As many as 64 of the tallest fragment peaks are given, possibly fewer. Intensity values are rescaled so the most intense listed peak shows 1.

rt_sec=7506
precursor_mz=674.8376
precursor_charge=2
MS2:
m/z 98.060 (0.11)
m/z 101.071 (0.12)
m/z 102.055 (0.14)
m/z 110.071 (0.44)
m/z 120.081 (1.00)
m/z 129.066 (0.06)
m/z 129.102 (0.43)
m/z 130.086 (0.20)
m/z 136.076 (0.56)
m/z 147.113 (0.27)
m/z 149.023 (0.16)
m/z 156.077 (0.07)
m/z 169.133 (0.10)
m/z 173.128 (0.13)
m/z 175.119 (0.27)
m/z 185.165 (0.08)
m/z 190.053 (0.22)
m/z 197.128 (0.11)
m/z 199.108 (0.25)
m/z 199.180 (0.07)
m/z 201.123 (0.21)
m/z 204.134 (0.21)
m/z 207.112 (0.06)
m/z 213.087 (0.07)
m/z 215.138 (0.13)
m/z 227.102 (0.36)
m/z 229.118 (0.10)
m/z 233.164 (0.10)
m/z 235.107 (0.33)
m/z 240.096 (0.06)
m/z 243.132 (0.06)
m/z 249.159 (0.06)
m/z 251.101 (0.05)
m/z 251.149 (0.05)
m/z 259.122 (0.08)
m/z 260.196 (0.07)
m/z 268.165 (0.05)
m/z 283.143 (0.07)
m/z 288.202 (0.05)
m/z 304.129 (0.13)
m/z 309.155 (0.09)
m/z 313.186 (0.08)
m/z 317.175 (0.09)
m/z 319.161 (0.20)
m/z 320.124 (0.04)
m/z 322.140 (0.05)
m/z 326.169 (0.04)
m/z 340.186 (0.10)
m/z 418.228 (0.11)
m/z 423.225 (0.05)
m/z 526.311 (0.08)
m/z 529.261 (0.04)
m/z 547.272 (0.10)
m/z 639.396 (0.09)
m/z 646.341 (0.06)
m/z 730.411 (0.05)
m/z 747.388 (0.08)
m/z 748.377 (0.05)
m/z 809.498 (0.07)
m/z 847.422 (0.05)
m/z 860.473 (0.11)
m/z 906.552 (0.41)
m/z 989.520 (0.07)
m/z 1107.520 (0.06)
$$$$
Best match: DFPELTVEVN(deam)GK
Confidence: high, 99%
Modifications: deamidation on N10; Chemical formula: C60H93N13O22; Monoisotopic mass: 1347.6558 Da; Precursor mass error: +3.6 ppm; Protein match: H(+)-transporting two-sector ATPase (A0A3Q0KP48); Residues: 291-302; Protein's organism: Schistosoma mansoni; Precursor neutral mass: 1347.661 Da
Peak annotations:
120.081 → imm(F)
129.102 → y1-H2O
235.107 → a2
147.113 → y1
204.134 → y2
130.086 → y1-NH3
319.161 → y3
102.055 → imm(E)
860.473 → y8
418.228 → y4
547.272 → y5
340.186 → int PEL
747.388 → y7
989.520 → y9
646.341 → y6
529.261 → y5-H2O

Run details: The sample was sourced from Schistosoma mansoni. Sample details: material: male posterior third (back end); time: adult, 45 days after mouse infection; sex: male. Cleavage enzyme: trypsin.